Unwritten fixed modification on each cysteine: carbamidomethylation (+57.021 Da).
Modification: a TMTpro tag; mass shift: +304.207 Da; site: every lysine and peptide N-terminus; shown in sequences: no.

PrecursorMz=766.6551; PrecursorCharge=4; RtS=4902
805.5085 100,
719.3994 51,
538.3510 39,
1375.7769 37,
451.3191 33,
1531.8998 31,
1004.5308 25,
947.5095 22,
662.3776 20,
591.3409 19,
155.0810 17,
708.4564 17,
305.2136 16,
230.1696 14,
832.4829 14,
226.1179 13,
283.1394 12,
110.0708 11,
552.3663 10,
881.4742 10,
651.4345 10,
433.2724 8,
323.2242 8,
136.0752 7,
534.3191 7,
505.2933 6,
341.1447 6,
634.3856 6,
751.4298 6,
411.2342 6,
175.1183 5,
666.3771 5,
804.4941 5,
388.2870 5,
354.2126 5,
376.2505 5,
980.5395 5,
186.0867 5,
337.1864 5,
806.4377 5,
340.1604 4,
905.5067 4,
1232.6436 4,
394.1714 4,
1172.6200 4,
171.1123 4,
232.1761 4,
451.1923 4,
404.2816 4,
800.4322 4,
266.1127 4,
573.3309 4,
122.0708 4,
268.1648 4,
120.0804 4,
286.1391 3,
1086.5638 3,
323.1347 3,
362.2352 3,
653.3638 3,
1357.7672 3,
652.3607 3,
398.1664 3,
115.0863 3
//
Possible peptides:
* GATGAGLDGPAGDQGYQGPQGVPGISK	99%
Mods: only the fixed ones
Calculated mass: 3062.5918 Da
Precursor mass error: -0.2 ppm
Bond coverage: 15 of 26
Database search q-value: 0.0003
Residues whose order the peaks leave open: P10-A11, G12-V22
Peak annotations:
451.3191 y1
538.3510 y2
651.4345 y3
708.4564 y4
805.5085 y5
362.2352 b1
433.2724 b2
534.3191 b3
591.3409 b4
662.3776 b5
719.3994 b6
832.4829 b7
947.5095 b8
1004.5308 b9
1172.6200 b11
573.3309 b4-H2O
634.3856 a5
155.0810 internal GP
171.1123 internal GL
186.0867 internal QG
226.1179 internal PQ
268.1648 internal PGI
283.1394 internal QGP
286.1391 internal GLD
340.1604 internal GPQG
341.1447 internal DGPA
136.0752 Y immonium
305.2136 cleaved tag

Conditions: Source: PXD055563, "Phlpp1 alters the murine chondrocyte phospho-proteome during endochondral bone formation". This sample is of Mus musculus origin. Conditions of this sample: material: chondrocytes; extract: total protein (unenriched); fraction: 02. Peptides were produced with trypsin as the protease. What were the spectra measured on? Orbitrap Fusion Lumos.